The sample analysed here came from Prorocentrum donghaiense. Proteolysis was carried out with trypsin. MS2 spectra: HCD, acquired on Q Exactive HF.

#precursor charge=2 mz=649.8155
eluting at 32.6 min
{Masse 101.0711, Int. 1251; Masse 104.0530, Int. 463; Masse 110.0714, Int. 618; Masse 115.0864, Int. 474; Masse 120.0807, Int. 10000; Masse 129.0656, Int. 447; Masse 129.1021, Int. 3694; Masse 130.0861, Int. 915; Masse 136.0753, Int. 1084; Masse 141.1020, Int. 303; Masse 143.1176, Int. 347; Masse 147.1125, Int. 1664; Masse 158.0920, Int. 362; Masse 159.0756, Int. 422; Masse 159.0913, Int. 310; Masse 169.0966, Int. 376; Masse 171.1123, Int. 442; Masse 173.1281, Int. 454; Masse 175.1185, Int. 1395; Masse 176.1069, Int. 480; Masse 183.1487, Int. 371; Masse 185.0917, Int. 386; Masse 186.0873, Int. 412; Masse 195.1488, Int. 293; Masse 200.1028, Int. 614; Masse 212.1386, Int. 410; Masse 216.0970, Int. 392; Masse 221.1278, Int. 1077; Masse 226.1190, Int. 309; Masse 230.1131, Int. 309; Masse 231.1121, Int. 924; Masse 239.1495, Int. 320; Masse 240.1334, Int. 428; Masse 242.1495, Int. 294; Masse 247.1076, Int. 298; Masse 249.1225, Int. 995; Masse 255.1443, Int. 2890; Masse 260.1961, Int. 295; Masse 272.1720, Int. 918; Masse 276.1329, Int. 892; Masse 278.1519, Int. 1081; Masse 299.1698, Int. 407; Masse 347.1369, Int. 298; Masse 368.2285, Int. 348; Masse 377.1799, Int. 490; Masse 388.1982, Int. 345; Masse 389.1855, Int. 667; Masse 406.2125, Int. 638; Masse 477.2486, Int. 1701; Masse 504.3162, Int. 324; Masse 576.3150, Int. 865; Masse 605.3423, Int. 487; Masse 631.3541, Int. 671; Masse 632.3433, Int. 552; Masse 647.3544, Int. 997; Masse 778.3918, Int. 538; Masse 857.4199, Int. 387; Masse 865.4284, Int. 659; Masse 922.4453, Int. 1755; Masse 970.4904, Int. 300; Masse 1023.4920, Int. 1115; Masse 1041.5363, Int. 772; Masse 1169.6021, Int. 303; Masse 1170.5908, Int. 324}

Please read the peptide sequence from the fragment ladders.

The precursor sits at m/z 649.8155 with charge 2+, so the neutral mass is 1297.616 Da.

y series read C-terminus first; origin at water plus a proton (19.018):
y1 147.1125: +128.0947 = K
y2 278.1519: +131.0394 = M
y3 406.2125: +128.0606 = Q
y4 477.2486: +71.0361 = A
y5 576.3150: +99.0664 = V
y6 647.3544: +71.0394 = A
y7 778.3918: +131.0374 = M
y8 865.4284: +87.0366 = S
y9 922.4453: +57.0169 = G
y10 1023.4920: +101.0467 = T
Last y ion to MH+: 275.13 = maybe F + Q, or K + M(+15.99); order not shown

The b series is read from the N-terminus and starts from a proton (1.007):
b 129.0656: +128.0583 = maybe Q, or A + G; order not shown
b 276.1329: +147.0673 = F
b 377.1799: +101.0470 = T

What the steps support is [128.0583]FTGSMAVAQMK; they leave the rest open.

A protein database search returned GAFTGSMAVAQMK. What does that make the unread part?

- GA: calculated 128.059, observed 128.0583
The whole peptide comes to 1297.616 Da, against 1297.616 measured.

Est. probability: 99%
Labelled peaks:
101.0711 → a2
104.0530 → immonium M
120.0807 → immonium F
129.0656 → b2
129.1021 → y1-18
130.0861 → y1-17
143.1176 → AV-28 internal
147.1125 → y1
159.0756 → TG internal
171.1123 → AV internal
200.1028 → AQ internal
221.1278 → FT-28 internal
231.1121 → FT-18 internal
242.1495 → AVA internal
249.1225 → FT internal
276.1329 → b3
278.1519 → y2
299.1698 → VAQ internal
347.1369 → GSMA internal
377.1799 → b4
388.1982 → y3-18
389.1855 → y3-17
406.2125 → y3
477.2486 → y4
576.3150 → y5
647.3544 → y6
778.3918 → y7
865.4284 → y8
922.4453 → y9
1023.4920 → y10